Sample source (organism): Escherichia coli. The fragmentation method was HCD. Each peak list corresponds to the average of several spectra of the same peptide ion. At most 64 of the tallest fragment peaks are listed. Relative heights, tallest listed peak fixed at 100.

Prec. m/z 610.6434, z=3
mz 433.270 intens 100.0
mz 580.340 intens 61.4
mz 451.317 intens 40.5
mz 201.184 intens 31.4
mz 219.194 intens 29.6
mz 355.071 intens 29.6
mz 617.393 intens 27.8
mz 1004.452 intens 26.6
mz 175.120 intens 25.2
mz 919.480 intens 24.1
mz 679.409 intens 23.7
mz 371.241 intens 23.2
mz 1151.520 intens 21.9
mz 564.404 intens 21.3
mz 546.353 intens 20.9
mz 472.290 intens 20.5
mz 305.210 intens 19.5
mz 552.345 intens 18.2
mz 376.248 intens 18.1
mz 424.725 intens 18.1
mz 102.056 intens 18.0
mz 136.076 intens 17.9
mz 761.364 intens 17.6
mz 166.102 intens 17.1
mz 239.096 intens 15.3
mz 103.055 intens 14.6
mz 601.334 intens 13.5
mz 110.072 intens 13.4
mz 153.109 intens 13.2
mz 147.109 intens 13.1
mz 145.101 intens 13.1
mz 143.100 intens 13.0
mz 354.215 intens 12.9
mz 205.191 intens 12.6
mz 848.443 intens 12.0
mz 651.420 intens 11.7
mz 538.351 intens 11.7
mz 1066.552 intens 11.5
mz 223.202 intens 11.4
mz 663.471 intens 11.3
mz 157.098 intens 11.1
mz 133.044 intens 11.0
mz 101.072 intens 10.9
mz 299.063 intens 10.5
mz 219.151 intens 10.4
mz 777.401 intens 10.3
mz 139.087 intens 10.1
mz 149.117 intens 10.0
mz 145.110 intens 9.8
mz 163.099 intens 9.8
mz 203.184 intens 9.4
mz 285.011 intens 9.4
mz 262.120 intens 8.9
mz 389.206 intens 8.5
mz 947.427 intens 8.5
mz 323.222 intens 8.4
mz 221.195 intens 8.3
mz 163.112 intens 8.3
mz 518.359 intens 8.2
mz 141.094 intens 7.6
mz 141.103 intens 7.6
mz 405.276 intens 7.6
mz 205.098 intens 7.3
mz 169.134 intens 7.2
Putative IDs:
* [iTRAQ8plex]-QFVFGGEC[Carbamidomethyl]ETPVR	secure, 99%
Formula: C74[13C]7H124N21[15N]O24S
Explained intensity: 42%
From protein: Fructokinase (mak, P23917)
Species: Escherichia coli
Fragment assignments: y1+ 175.120; y3+ 371.241; y4+ 472.290; y5+ 601.334; y6+ 761.364; y8+ 947.427; y9+ 1004.452; y10+ 1151.520; b1+ 433.270; b2+ 580.340; b3+ 679.409; y3-NH3+ 354.215; a1+ 405.276; a2+ 552.345; a3+ 651.420; int FGG 262.120; immonium Q 101.072; immonium E 102.056; immonium C(cam) 133.044; whole tag 305.210